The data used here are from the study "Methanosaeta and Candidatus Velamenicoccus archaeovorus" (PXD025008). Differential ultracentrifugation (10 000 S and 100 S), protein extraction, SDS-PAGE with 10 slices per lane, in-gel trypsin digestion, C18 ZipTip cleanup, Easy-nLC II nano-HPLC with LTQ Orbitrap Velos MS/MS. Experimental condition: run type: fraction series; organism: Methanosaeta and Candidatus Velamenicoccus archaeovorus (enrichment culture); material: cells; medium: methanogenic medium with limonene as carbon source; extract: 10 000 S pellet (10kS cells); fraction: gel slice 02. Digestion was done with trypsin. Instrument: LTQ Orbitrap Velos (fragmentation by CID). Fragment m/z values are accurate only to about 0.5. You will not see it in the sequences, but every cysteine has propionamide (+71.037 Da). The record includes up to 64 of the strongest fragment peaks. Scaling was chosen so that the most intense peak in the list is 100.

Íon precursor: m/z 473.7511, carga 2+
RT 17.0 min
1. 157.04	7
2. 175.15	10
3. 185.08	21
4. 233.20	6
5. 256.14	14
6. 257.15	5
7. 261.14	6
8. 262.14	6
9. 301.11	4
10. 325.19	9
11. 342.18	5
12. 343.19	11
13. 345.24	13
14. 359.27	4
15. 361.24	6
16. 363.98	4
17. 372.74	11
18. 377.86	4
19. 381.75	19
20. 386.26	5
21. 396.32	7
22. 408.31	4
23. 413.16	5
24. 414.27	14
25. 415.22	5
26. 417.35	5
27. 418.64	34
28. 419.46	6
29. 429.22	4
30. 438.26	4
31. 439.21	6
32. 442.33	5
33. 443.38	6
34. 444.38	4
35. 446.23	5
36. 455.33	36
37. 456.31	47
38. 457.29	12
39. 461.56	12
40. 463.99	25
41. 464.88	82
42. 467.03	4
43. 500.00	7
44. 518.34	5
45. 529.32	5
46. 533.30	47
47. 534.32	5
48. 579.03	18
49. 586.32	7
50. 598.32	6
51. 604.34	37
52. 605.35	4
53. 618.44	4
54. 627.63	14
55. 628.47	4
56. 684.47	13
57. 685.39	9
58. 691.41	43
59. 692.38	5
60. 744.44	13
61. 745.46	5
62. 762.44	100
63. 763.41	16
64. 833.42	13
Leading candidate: IAASADGVSR (prob. 99%)
Modified residues: none
Elemental formula: C38H67N13O15
Calculated monoisotopic mass: 945.4880 Da
Explained intensity: 59%
Backbone bonds with an ion: 9 of 9
Peak identities:
175.15 y1
262.14 y2
361.24 y3
533.30 y5
604.34 y6
691.41 y7
762.44 y8
381.75 y8++
833.42 y9
185.08 b2
256.14 b3
343.19 b4
414.27 b5
529.32 b6
685.39 b8
372.74 y8-H2O++
325.19 b4-H2O
396.32 b5-H2O
386.26 a5
744.44 y8-H2O or a9
464.88 precursor-H2O++
415.22 b5 isotope
534.32 y5 isotope
605.35 y6 isotope
692.38 y7 isotope
763.41 y8 isotope